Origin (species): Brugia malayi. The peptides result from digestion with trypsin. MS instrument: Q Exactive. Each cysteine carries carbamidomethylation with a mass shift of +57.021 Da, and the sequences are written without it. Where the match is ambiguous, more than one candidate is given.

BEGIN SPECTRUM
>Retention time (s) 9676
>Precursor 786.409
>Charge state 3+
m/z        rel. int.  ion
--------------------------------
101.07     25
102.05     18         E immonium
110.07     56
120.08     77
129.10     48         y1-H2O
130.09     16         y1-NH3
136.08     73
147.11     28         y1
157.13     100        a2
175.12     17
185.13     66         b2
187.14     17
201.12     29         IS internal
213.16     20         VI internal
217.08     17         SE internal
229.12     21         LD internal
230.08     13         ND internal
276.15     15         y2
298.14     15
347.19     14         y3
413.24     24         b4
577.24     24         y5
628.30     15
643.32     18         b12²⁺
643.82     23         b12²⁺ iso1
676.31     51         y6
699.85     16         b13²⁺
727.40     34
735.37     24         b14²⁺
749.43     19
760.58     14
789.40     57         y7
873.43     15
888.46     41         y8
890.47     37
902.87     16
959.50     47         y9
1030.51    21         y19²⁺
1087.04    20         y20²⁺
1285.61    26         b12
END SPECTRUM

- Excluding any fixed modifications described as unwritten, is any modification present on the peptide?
  No.

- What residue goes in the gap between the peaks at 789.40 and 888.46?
  Taking the difference yields 99.06, in agreement with valine (V), residue mass 99.07.

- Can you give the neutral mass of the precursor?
  Subtract 1.00728 from the m/z and multiply the result by 3: 2356.205 Da.

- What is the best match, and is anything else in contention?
  1. AILDISEADKNDLAVIVDDAEK (confidence 99%)

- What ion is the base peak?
  The peak at m/z 157.13 is a2: the first 2 residues (AI), charge 1+, minus CO.

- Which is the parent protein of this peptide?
  Moesin/ezrin/radixin homolog 1 (Bma-frm-1, A0A4E9FQZ8), residues 897 to 918 (not unique: other genes encoding it, 1).

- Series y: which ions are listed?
  y1, y2, y3, y5, y6, y7, y8, y9, y19 and y20.

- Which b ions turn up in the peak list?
  b2, b4, b12, b13 and b14.